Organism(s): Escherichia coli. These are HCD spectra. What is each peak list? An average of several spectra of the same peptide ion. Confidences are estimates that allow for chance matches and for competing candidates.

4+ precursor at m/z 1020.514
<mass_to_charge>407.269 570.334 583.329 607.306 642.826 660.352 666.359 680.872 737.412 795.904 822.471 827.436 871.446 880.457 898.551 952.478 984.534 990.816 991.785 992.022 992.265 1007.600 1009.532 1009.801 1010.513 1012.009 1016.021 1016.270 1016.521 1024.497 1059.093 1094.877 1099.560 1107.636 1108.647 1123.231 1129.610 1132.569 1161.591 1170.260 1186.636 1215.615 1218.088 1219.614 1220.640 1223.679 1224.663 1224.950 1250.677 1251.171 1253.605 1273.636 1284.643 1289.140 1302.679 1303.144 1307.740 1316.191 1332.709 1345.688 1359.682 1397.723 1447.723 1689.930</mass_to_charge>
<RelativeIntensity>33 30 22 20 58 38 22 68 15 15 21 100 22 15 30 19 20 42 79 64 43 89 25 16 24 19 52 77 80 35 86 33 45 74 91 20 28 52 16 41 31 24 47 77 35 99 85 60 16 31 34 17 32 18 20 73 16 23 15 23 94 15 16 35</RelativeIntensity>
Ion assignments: 407.269 y3, 570.334 y4, 607.306 b10 2+, 642.826 b11 2+, 660.352 b5, 680.872 y11 2+, 737.412 y12 2+, 822.471 y14 2+, 871.446 b7, 984.534 b8, 1007.600 y8, 1016.021 p-H2O 4+, 1016.270 p-NH3 4+, 1016.521 p-NH3 4+ isotope, 1099.560 b9, 1108.647 y9, 1186.636 y21 2+, 1223.679 y10, 1224.663 y10 isotope, 1224.950 b32 3+, 1251.171 y22 2+, 1284.643 b11, 1447.723 b12
Candidate: DLRQFPNIDNAYMELGTN[Deamidated]RADAVLHDTPNILYFIK
Confidence: 0.98
Also possible: none found
Monoisotopic mass: 4078.0259 Da
Explained intensity: 43%
Source protein: Glutamine-binding periplasmic protein (glnH, P0AEQ3)
Protein positions: 154-188
Species: Escherichia coli
Order taken from the database: D1-F5, P6-N7, L15-D21, A22-V23, P28-L31, F33-K35